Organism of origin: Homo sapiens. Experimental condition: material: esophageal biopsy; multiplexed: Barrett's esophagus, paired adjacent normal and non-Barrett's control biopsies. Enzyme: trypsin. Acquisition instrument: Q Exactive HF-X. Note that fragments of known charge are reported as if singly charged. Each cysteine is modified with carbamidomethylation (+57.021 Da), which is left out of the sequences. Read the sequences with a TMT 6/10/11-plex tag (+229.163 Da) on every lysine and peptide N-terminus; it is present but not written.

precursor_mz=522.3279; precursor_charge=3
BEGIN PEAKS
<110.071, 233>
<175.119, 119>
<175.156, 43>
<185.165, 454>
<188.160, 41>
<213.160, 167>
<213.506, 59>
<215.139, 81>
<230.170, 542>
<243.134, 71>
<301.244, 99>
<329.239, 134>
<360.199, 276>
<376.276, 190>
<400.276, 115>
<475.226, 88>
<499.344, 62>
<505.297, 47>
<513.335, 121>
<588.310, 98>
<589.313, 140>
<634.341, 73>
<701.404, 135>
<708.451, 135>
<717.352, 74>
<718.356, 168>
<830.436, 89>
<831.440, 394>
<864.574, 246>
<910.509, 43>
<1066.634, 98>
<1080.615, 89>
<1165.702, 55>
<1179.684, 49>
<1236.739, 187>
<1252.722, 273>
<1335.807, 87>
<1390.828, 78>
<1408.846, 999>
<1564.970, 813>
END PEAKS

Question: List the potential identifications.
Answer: VAVSDMKK, probability 99%

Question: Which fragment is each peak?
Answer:
mz,ion
230.17,cleaved tag
301.24,a1
329.24,b1
376.28,y1
400.28,b2
499.34,b3
701.40,b5
864.57,y3
1066.63,y5
1165.70,y6
1236.74,y7
1564.97,p

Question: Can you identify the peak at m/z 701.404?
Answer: Peak m/z 701.404 -> b5: the first 5 residues (VAVSD), charge 1+.